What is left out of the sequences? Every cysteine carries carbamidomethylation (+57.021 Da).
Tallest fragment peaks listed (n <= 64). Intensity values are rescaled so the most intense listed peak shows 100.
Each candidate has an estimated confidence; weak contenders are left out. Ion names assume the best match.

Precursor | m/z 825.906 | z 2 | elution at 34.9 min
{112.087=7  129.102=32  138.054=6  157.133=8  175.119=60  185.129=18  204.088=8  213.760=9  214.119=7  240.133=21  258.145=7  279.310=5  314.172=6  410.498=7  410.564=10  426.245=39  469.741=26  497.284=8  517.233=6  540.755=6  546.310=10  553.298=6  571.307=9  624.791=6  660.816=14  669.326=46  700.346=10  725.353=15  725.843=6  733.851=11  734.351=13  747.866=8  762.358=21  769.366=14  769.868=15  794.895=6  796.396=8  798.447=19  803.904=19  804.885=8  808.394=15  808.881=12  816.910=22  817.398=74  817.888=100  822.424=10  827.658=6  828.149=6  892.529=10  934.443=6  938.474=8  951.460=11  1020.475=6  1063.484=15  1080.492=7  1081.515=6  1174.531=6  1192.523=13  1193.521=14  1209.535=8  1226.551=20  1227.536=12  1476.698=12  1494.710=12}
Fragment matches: 175.119 [y1] | 546.310 [y4] | 822.424 [y6] | 951.460 [y7] | 1080.492 [y8] | 540.755 [y8 2+] | 1209.535 [y9] | 669.326 [y10 2+] | 733.851 [y11 2+] | 769.366 [y12 2+] | 185.129 [b2] | 314.172 [b3] | 571.307 [b5] | 700.346 [b6] | 1476.698 [b12] | 934.443 [y7-NH3] | 1063.484 [y8-NH3] | 1192.523 [y9-NH3] | 660.816 [y10-NH3 2+] | 553.298 [b5-H2O] | 157.133 [a2] | 816.910 [p-H2O 2+] | 817.398 [p-NH3 2+] | 240.133 [internal EK-H2O] | 258.145 [internal EK] | 112.087 [immonium R-NH3] | 734.351 [y11 2+ M+1] | 769.868 [y12 2+ M+1] | 1193.521 [y9-NH3 M+1]
Candidate sequences:
1. IAEKEEEFENTRR | very high, 99%
Modifications: none
Molecular formula: C69H111N21O26
Monoisotopic mass: 1649.8009 Da
Matched intensity: 49%
Bond coverage: 9 of 12
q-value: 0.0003
Neutral mass: 1649.797 Da
Stretches of unproven order: F8-E9, N10-R12

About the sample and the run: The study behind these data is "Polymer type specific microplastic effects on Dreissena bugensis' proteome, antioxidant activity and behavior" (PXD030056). Sample species: Dreissena rostriformis bugensis. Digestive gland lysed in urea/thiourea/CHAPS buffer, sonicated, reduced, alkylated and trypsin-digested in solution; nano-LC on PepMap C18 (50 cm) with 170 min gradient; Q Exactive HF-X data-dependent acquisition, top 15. Experimental condition: material: digestive gland. Digest: trypsin. MS/MS acquired on Q Exactive HF-X.